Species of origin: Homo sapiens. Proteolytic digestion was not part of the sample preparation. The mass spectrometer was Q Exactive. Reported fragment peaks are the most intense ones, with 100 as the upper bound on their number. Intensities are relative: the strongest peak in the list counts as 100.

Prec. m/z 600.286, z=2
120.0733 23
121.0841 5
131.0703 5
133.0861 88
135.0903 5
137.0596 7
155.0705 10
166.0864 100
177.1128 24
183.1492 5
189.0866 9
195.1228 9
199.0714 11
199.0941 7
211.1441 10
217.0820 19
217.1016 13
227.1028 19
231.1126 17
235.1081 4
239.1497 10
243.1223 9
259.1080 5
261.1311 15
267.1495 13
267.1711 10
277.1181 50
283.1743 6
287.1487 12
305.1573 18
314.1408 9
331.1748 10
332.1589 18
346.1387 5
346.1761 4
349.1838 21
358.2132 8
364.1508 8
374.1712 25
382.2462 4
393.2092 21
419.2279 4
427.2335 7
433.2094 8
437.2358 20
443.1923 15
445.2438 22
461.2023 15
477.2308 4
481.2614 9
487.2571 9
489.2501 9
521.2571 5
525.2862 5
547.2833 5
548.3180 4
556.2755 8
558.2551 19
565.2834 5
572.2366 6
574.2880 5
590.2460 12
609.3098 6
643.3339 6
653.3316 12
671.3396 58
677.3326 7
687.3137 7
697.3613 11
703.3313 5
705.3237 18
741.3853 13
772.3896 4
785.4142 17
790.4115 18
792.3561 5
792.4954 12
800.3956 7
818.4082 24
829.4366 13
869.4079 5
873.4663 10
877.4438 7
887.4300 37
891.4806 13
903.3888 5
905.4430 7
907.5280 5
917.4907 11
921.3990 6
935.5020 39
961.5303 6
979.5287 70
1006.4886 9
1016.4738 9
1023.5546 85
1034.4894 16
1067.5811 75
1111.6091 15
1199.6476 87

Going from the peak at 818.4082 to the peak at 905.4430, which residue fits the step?
gap=87.0348; residue=serine (S); residue mass=87.0320

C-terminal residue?
F, that is, phenylalanine.

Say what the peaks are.
166.09 → y1 +F
211.14 → b2 +LP
358.21 → b3 +F
445.24 → b4 +S
671.34 → b6 +PE
818.41 → b7 +F
905.44 → b8 +S
1034.49 → b9 +E
277.12 → y2-H2O
364.15 → y3-H2O
427.23 → b4-H2O
653.33 → b6-H2O
800.40 → b7-H2O
887.43 → b8-H2O
1016.47 → b9-H2O
183.15 → a2
790.41 → a7
877.44 → a8
1006.49 → a9
332.16 → int PFS
374.17 → int PEF
461.20 → int FSPE
558.26 → int PFSPE
590.25 → int PEFSE
705.32 → int PFSPEF

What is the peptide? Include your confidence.
LPFSPEFSEF
Probability correct: 0.98
Close rivals: n/a

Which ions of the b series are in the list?
b2, b3, b4, b6, b7, b8 and b9.

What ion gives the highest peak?
m/z 166.0864 = y1; the last residue (F), charge 1+.

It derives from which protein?
tRNA (guanosine(18)-2'-O)-methyltransferase TARBP1 (TARBP1, Q13395), residues 408 to 417.